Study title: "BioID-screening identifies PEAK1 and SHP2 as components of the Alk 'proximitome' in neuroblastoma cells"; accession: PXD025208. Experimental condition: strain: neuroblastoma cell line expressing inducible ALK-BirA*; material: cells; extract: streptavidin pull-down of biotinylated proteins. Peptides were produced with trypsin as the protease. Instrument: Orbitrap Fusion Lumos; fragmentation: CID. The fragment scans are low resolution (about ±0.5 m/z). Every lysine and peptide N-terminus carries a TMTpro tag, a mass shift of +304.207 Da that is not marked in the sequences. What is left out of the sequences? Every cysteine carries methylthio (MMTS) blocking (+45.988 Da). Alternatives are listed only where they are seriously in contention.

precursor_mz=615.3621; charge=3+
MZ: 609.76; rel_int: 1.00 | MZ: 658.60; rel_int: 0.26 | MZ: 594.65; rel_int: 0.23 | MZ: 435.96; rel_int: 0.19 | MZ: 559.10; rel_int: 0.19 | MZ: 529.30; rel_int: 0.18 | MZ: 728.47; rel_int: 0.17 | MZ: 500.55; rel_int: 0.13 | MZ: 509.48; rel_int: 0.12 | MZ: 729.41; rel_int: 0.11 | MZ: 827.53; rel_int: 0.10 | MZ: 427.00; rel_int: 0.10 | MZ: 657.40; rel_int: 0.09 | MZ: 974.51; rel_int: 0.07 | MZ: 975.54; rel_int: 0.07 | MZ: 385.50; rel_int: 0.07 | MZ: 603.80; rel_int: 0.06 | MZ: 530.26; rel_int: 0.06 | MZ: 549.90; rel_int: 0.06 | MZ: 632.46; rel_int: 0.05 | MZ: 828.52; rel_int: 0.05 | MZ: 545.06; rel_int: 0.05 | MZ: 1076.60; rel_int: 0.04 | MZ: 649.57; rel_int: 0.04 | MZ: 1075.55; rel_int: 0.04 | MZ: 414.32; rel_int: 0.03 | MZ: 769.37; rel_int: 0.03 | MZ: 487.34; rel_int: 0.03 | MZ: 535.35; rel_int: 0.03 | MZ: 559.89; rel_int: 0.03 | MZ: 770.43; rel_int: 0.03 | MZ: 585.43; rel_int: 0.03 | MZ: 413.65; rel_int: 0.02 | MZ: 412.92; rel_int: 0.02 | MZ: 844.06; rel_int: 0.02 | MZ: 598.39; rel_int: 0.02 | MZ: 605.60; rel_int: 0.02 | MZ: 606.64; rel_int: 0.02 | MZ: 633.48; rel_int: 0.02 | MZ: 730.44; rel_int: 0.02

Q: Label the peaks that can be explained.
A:
- 529.30: y5+
- 657.40: y6+
- 728.47: y7+
- 827.53: y8+
- 974.51: y9+
- 1075.55: y10+
- 632.46: b3+
- 769.37: b4+
- 435.96: b5++
- 509.48: b6++
- 559.10: b7++
- 594.65: b8++
- 658.60: b9++
- 427.00: b5-H2O++
- 500.55: b6-H2O++
- 549.90: b7-H2O++
- 585.43: b8-H2O++
- 609.76: precursor-H2O+++
- 530.26: y5+ isotope
- 633.48: b3+ isotope
- 729.41: y7+ isotope
- 828.52: y8+ isotope

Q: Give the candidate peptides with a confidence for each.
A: LLTHTFVAQPGLSR
Posterior probability: 0.99

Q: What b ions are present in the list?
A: b3, b4, b5, b6, b7, b8 and b9.

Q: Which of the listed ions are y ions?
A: y5, y6, y7, y8, y9 and y10.